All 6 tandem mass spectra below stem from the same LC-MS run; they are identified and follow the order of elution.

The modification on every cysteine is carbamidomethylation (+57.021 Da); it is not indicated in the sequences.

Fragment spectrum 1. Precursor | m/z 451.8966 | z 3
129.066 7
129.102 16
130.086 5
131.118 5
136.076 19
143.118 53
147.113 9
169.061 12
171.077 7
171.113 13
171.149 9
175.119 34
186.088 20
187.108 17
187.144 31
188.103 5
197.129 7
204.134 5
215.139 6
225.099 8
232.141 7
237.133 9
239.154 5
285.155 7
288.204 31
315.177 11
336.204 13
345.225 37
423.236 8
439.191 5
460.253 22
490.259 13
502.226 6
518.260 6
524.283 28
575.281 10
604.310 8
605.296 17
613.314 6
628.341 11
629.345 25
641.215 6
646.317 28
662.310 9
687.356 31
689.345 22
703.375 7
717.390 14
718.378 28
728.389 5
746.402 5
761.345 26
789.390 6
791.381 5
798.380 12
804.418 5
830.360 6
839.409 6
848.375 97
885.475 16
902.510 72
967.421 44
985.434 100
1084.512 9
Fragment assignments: 175.12 -> y1; 232.14 -> y2; 345.23 -> y3; 460.25 -> y4; 575.28 -> y5; 646.32 -> y6; 761.35 -> y7; 848.38 -> y8; 985.43 -> y9; 1084.51 -> y10; 171.11 -> b2; 830.36 -> y8-18; 967.42 -> y9-18; 143.12 -> a2; 225.10 -> int. HS; 237.13 -> int. VH; 336.20 -> int. VVH; 423.24 -> int. VVHS
Shortlist:
  AVVVHSDADDLGR: secure, 99%
Backbone bonds with an ion: 11 of 12 | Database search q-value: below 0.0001 | Residues the ladder does not order: A1-V2

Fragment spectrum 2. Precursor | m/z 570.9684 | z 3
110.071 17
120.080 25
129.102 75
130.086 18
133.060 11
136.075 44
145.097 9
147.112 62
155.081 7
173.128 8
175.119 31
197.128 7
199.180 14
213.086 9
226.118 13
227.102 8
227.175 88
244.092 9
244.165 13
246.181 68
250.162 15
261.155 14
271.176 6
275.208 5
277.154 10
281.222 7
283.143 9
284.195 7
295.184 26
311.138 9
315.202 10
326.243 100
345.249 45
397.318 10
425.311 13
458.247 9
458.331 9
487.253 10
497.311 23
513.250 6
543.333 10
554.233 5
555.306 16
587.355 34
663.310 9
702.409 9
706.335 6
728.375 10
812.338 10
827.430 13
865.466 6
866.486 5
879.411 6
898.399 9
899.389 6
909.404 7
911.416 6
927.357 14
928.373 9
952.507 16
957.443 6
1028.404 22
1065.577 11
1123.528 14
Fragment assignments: 147.11 -> y1; 275.21 -> y2; 702.41 -> y6; 865.47 -> y7; 952.51 -> y8; 1065.58 -> y9; 129.10 -> y1-18; 130.09 -> y1-17; 250.16 -> y4-17^2; 155.08 -> b2-18; 145.10 -> a2; 136.08 -> imm Y
Shortlist:
  ATETDKLSYADQLKK: probable, 90%
Backbone bonds with an ion: 6 of 14 | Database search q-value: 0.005 | Residues the ladder does not order: A1-K6, A10-L13

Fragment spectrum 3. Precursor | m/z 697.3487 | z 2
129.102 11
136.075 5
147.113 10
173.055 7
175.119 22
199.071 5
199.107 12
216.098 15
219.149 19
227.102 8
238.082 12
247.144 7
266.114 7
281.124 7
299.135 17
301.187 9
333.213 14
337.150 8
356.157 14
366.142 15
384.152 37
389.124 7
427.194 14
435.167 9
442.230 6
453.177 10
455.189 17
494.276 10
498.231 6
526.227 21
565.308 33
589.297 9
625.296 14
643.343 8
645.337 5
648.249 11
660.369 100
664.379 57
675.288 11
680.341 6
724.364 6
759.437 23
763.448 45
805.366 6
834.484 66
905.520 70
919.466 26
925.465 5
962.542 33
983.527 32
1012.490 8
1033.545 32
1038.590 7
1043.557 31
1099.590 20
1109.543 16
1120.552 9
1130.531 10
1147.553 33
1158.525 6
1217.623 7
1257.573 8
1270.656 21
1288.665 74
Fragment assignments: 175.12 -> y1; 660.37 -> y6; 759.44 -> y7; 919.47 -> y8; 1147.55 -> y10; 247.14 -> b2; 643.34 -> y6-17; 1130.53 -> y10-17; 219.15 -> a2; 389.12 -> int. NNC
Shortlist:
  FVNNCVPTSVTR: probable, 90%
Backbone bonds with an ion: 5 of 11 | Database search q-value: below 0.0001 | Residues the ladder does not order: F1-V2, P7-T11

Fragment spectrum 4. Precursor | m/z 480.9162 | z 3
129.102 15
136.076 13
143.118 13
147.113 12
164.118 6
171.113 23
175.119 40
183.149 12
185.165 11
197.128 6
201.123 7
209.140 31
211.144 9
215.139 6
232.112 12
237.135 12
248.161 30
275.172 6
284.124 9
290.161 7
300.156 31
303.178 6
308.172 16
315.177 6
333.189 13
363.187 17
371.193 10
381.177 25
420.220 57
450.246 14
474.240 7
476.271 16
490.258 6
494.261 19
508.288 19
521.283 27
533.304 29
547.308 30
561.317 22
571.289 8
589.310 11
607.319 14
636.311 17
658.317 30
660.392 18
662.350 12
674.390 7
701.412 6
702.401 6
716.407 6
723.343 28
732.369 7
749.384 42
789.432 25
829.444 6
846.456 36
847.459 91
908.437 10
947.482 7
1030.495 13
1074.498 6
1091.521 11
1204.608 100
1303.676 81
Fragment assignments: 175.12 -> y1; 333.19 -> y3; 420.22 -> y4; 533.30 -> y5; 662.35 -> y6; 749.38 -> y7; 947.48 -> y9; 474.24 -> y9^2; 211.14 -> b2; 494.26 -> b5; 908.44 -> b9; 315.18 -> y3-18; 183.15 -> a2; 284.12 -> int. PAD; 381.18 -> int. PPAD
Shortlist:
  LPPADPTSEISGTR: secure, 99%
Backbone bonds with an ion: 8 of 13 | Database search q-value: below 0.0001 | Residues the ladder does not order: L1-P2, P3-D5, P6-T7, G12-T13
Further peaks fit a co-eluting peptide: GIHPTTISDAFQR/3 at m/z 481.58, with 171.11 -> b2; 303.18 -> y2; 308.17 -> b3; 450.25 -> y3; 521.28 -> y4; 607.32 -> b6; 636.31 -> y5; 723.34 -> y6

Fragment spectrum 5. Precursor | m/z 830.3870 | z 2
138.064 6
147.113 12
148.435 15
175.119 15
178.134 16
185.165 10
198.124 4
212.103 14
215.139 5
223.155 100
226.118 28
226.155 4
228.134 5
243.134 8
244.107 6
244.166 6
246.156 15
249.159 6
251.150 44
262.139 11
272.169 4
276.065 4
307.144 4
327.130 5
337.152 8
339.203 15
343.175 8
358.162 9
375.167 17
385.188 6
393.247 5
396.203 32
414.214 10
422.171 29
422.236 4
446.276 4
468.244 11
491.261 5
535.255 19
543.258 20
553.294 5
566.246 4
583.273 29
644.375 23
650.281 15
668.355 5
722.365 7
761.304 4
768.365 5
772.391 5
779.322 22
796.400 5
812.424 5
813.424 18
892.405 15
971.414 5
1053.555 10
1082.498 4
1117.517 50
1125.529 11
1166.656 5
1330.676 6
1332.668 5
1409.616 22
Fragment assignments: 147.11 -> y1; 262.14 -> y2; 422.17 -> y3; 535.26 -> y4; 650.28 -> y5; 779.32 -> y6; 892.41 -> y7; 1117.52 -> y9; 1409.62 -> y11; 251.15 -> b2; 414.21 -> b3; 543.26 -> b4; 768.37 -> b6; 1125.53 -> b9; 761.30 -> y6-18; 396.20 -> b3-18; 223.16 -> a2; 198.12 -> int. PQ-28; 215.14 -> int. IE-28; 226.12 -> int. PQ; 243.13 -> int. IE; 276.07 -> int. CD; 339.20 -> int. PQI; 358.16 -> int. IED; 468.24 -> int. EPQI; 583.27 -> int. PQIED
Shortlist:
  HIYEPQIEDICDK: secure, 99%
Backbone bonds with an ion: 10 of 12 | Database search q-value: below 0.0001 | Residues the ladder does not order: H1-I2, P5-Q6

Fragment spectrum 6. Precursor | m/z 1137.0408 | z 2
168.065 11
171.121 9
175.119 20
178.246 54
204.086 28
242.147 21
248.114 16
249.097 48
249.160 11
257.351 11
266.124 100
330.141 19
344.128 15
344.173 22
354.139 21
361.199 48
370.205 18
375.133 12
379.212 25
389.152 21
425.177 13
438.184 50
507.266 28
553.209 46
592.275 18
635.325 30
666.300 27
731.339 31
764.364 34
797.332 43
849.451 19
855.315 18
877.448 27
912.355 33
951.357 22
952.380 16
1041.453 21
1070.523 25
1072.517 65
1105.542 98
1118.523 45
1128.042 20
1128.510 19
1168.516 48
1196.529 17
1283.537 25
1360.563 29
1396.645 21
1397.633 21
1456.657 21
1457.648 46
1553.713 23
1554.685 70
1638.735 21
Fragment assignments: 438.18 -> y3; 553.21 -> y4; 666.30 -> y5; 797.33 -> y6; 912.36 -> y7; 1168.52 -> y9; 1283.54 -> y10; 1396.65 -> y11; 1638.74 -> y13; 266.12 -> b2; 379.21 -> b3; 507.27 -> b4; 635.33 -> b5; 764.36 -> b6; 877.45 -> b7; 1105.54 -> b9; 248.11 -> b2-18; 249.10 -> b2-17; 361.20 -> b3-18; 849.45 -> a7; 1128.04 -> p-18^2; 1128.51 -> p-17^2; 242.15 -> int. QL; 370.21 -> int. QLQ; 375.13 -> int. QDM
Shortlist:
  HQLQQELLDKQDMLDCMK: secure, 99%
Backbone bonds with an ion: 13 of 17 | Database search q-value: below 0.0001 | Residues the ladder does not order: H1-Q2, K10-Q11, C16-K18

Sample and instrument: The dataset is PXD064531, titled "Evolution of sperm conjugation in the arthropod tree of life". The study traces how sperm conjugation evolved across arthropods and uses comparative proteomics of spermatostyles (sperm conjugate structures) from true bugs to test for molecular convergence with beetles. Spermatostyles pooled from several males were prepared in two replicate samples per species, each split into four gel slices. Sample details: organism: Cuerna striata; material: spermatostyles (pooled from several males); extract: SDS-PAGE gel slice, in-gel tryptic digest; fraction: gel slice 3. Proteins were cut into peptides with trypsin. These spectra were measured on Orbitrap Fusion Lumos.